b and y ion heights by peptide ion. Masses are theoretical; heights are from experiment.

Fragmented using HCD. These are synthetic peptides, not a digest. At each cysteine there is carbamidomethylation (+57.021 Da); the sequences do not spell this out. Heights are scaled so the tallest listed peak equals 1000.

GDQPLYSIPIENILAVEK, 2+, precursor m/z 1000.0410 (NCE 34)
147.113, 285 [y1]
173.056, 209 [b2]
276.155, 76 [y2]
301.114, 319 [b3]
375.224, 89 [y3]
398.167, 260 [b4]
446.261, 241 [y4]
511.251, 123 [b5]
559.345, 259 [y5]
786.472, 111 [y7]
1125.651, 1000 [y10]
1325.767, 212 [y12]
1488.831, 146 [y13]

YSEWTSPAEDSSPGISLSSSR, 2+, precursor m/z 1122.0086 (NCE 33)
175.119, 73 [y1]
251.103, 79 [b2]
262.151, 31 [y2]
349.183, 54 [y3]
380.145, 155 [b3]
436.215, 138 [y4]
549.299, 77 [y5]
566.225, 79 [b4]
636.331, 338 [y6]
667.272, 41 [b5]
745.360, 77 [y15^2]
749.415, 28 [y7]
754.304, 29 [b6]
788.876, 28 [y16^2]
806.437, 54 [y8]
903.489, 637 [y9]
990.521, 166 [y10]
1077.553, 472 [y11]
1192.580, 262 [y12]
1321.623, 164 [y13]
1392.660, 115 [y14]
1489.713, 1000 [y15]
1576.745, 370 [y16]
1677.793, 216 [y17]
1863.872, 16 [y18]

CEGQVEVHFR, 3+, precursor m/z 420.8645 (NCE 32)
175.119, 443 [y1]
230.127, 505 [y3^2]
279.661, 522 [y4^2]
290.081, 268 [b2]
322.187, 536 [y2]
344.182, 139 [y5^2]
347.102, 116 [b3]
393.716, 340 [y6^2]
457.746, 24 [y7^2]
459.246, 918 [y3]
470.203, 29 [b8^2]
475.161, 237 [b4]
486.257, 430 [y8^2]
550.778, 123 [y9^2]
558.315, 958 [y4]
574.229, 126 [b5]
687.357, 1000 [y5]
703.272, 27 [b6]
786.426, 663 [y6]
914.484, 3 [y7]

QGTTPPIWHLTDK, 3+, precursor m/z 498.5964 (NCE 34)
147.113, 360 [y1]
186.087, 67 [b2]
262.140, 211 [y2]
287.135, 26 [b3]
307.169, 99 [y5^2]
363.187, 264 [y3]
388.183, 37 [b4]
400.208, 76 [y6^2]
456.751, 27 [y7^2]
476.271, 296 [y4]
485.235, 56 [b5]
505.277, 469 [y8^2]
553.803, 1000 [y9^2]
604.327, 27 [y10^2]
613.330, 431 [y5]
695.372, 11 [b7]
799.410, 611 [y6]
881.452, 30 [b8]
912.494, 185 [y7]
1009.547, 516 [y8]
1106.599, 102 [y9]

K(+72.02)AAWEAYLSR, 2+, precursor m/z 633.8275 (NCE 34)
175.119, 1000 [y1]
262.151, 78 [y2]
272.160, 190 [b2]
343.198, 480 [b3]
375.235, 64 [y3]
609.336, 193 [y5]
738.378, 351 [y6]
924.457, 534 [y7]
995.495, 715 [y8]
1066.532, 280 [y9]

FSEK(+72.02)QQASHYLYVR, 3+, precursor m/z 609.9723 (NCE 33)
175.119, 759 [y1]
235.108, 293 [b2]
274.187, 145 [y2]
364.150, 26 [b3]
425.732, 229 [y6^2]
437.251, 462 [y3]
469.248, 155 [y7^2]
504.767, 207 [y8^2]
550.335, 1000 [y4]
558.259, 36 [b9^2]
564.266, 50 [b4]
568.796, 151 [y9^2]
632.825, 149 [y10^2]
692.325, 17 [b5]
713.398, 865 [y5]
732.883, 675 [y11^2]
797.405, 285 [y12^2]
840.921, 571 [y13^2]
850.457, 483 [y6]
937.489, 796 [y7]
1008.526, 833 [y8]
1136.585, 746 [y9]
1264.643, 448 [y10]
1464.759, 24 [y11]

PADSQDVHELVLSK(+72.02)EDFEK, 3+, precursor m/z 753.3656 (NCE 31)
147.113, 364 [y1]
169.097, 415 [b2]
284.124, 176 [b3]
423.224, 358 [y3]
425.688, 449 [b8^2]
490.209, 1000 [b9^2]
538.251, 168 [y4]
546.751, 472 [b10^2]
596.286, 309 [b11^2]
614.242, 380 [b6]
667.293, 75 [y5]
696.344, 24 [b13^2]
773.393, 110 [y12^2]
822.928, 62 [y13^2]
850.369, 13 [b8]
867.409, 239 [y6]
918.437, 53 [b16^2]
944.470, 33 [y15^2]
954.441, 402 [y7]
979.412, 67 [b9]
1045.500, 357 [y17^2]
1081.018, 244 [y18^2]
1166.594, 294 [y9]
1279.678, 267 [y10]
1304.648, 41 [b12]
1391.680, 10 [b13]
1408.721, 253 [y11]
1545.780, 16 [y12]

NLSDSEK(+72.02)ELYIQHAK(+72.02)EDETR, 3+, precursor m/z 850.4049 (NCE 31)
175.119, 339 [y1]
228.134, 753 [b2]
276.167, 374 [y2]
315.166, 125 [b3]
405.209, 243 [y3]
520.236, 49 [y4]
529.249, 130 [y8^2]
593.278, 88 [y9^2]
649.279, 105 [y5]
649.820, 150 [y10^2]
731.352, 239 [y11^2]
787.894, 171 [y12^2]
815.391, 91 [b13^2]
846.384, 3 [b7]
849.395, 297 [y6]
850.910, 1000 [b14^2]
852.415, 266 [y13^2]
920.432, 322 [y7]
952.473, 290 [y14^2]
1016.995, 124 [y15^2]
1057.491, 459 [y8]
1060.511, 261 [y16^2]
1118.024, 90 [y17^2]
1161.540, 631 [y18^2]
1185.549, 283 [y9]
1251.574, 16 [b10]
1298.634, 250 [y10]
1574.781, 99 [y12]
1703.823, 26 [y13]

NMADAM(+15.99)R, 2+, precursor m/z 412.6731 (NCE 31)
175.119, 121 [y1]
246.091, 260 [b2]
290.131, 7 [y5^2]
317.128, 92 [b3]
322.154, 59 [y2]
355.652, 27 [y6^2]
393.191, 270 [y3]
432.155, 3 [b4]
508.218, 559 [y4]
579.255, 1000 [y5]
650.227, 2 [b6]
710.296, 75 [y6]

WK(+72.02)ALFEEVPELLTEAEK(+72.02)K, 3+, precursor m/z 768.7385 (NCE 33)
147.113, 277 [y1]
347.229, 670 [y2]
387.203, 404 [b2]
458.240, 442 [b3]
476.271, 191 [y3]
547.309, 448 [y4]
571.324, 392 [b4]
615.335, 653 [y10^2]
676.351, 375 [y5]
718.392, 214 [b5]
777.399, 900 [y6]
847.435, 393 [b6]
890.483, 767 [y7]
976.477, 383 [b7]
1003.567, 597 [y8]
1075.546, 260 [b8]
1132.610, 271 [y9]
1229.662, 1000 [y10]

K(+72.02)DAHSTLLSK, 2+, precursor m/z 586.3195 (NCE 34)
147.113, 672 [y1]
234.145, 1000 [y2]
316.150, 333 [b2]
347.229, 259 [y3]
356.667, 78 [b6^2]
387.187, 243 [b3]
393.229, 142 [y7^2]
413.209, 38 [b7^2]
428.748, 148 [y8^2]
460.313, 66 [y4]
486.261, 86 [y9^2]
524.246, 191 [b4]
561.361, 83 [y5]
611.278, 139 [b5]
648.393, 405 [y6]
712.326, 244 [b6]
785.452, 277 [y7]
825.410, 696 [b7]
856.489, 253 [y8]
938.494, 347 [b8]
971.516, 185 [y9]
1025.526, 59 [b9]